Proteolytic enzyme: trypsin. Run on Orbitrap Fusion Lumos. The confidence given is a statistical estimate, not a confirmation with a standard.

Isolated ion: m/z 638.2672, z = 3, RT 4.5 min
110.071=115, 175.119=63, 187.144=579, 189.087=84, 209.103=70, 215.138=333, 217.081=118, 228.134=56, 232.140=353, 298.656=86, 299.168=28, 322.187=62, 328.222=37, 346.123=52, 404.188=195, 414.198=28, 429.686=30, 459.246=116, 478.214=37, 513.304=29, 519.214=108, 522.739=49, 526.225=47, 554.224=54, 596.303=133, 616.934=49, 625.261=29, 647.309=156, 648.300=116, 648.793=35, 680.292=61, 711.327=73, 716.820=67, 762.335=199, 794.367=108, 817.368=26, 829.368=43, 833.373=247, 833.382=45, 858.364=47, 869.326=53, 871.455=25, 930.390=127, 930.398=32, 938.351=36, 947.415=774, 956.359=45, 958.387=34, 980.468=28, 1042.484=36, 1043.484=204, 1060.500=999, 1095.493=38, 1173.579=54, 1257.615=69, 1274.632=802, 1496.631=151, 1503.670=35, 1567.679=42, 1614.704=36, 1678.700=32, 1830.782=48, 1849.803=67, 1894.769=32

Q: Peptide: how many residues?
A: Number of residues: 16.

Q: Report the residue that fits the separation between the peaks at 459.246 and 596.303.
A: Taking the difference yields 137.057, in agreement with histidine (H), residue mass 137.059.

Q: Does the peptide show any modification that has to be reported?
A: Yes. The peptide carries the following: oxidation on M11.

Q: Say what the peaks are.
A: y12 1496.631, y4 596.303, b2 217.081, y3 459.246, immonium H 110.071, y6-CH4SO 794.367, b10-H2O++ 519.214, y4++ 298.656, a2 189.087, y5 711.327, y1 175.119, y2 322.187, y11++ 680.292, b5 554.224, b8 869.326, b3 346.123, precursor-CH4SO+++ 616.934, y8++ 522.739, y6 858.364, a5 526.225, b9 956.359, y13 1567.679, y9-CH4SO 1095.493, b9-H2O 938.351, y13-CH4SO 1503.670, y14-H2O 1678.700, y6++ 429.686, b6 625.261, y8-CH4SO 980.468

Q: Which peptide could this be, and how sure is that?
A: SEEAHAEDSVM(ox)DHHFR
Confidence in the match: 99%